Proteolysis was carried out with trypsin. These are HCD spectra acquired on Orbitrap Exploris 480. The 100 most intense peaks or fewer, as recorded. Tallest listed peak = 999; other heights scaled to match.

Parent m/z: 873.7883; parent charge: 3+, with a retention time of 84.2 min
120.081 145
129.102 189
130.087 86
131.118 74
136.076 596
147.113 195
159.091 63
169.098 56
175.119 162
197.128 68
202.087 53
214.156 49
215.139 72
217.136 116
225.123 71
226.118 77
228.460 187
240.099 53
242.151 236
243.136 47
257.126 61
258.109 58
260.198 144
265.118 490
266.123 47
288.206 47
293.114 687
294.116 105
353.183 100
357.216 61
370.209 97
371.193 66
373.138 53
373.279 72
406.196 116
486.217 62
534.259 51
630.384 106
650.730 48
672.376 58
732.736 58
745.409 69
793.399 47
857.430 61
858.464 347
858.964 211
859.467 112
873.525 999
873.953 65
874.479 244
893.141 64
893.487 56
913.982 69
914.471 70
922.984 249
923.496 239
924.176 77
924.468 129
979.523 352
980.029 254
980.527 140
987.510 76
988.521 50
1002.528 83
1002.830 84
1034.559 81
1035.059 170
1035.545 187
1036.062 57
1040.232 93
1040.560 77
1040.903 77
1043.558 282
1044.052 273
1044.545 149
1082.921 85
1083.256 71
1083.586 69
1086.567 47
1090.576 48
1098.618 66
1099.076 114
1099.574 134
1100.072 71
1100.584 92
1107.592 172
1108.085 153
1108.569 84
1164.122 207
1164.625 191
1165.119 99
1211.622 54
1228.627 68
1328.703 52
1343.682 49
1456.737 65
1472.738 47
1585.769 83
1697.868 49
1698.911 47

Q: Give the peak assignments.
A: 129.10 is y1-H2O, 130.09 is y1-NH3, 136.08 is immonium Y, 147.11 is y1, 214.16 is int(LQ-CO), 215.14 is int(EL-CO), 225.12 is int(EL-H2O), 240.10 is int(QE-H2O), 242.15 is int(LQ), 243.14 is int(EL), 257.13 is int(QQ), 258.11 is int(QE), 260.20 is y2, 265.12 is a2, 266.12 is a2 isotope, 293.11 is b2, 294.12 is b2 isotope, 353.18 is int(ELQ-H2O), 370.21 is int(LQQ), 371.19 is int(ELQ), 373.14 is int(DQE), 373.28 is y3, 406.20 is b3, 486.22 is int(ELDQ), 534.26 is b4, 630.38 is y5, 745.41 is y6, 858.46 is y15++, 858.96 is y15++ isotope, 859.47 is y15++ 2nd isotope, 913.98 is y16-H2O++, 914.47 is y16-NH3++, 922.98 is y16++, 979.52 is y17++, 980.03 is y17++ isotope, 980.53 is y17++ 2nd isotope, 1034.56 is y18-H2O++, 1035.06 is y18-NH3++, 1043.56 is y18++, 1044.05 is y18++ isotope, 1044.55 is y18++ 2nd isotope, 1099.08 is y19-NH3++, 1099.57 is y19-NH3++ isotope, 1100.07 is y19-NH3++ 2nd isotope, 1100.58 is y19-NH3++ 3rd isotope, 1107.59 is y19++, 1108.09 is y19++ isotope, 1164.12 is y20++, 1164.63 is y20++ isotope, 1165.12 is y20++ 2nd isotope, 1228.63 is y21++, 1698.91 is y15-NH3

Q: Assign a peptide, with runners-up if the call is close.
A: YELQQLEGSSDRILELDQELIK
Confidence: 0.99

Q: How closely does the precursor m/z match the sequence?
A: We calculate m/z 873.7886, so the error is -0.3 ppm.

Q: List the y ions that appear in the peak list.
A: y1, y2, y3, y5, y6, y15, y16, y17, y18, y19, y20 and y21.

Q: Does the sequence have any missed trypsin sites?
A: Cleavage did not occur after R12; the total is 1.

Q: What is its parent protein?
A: DNA repair protein RAD50 (RAD50, Q92878), residues 462 to 483.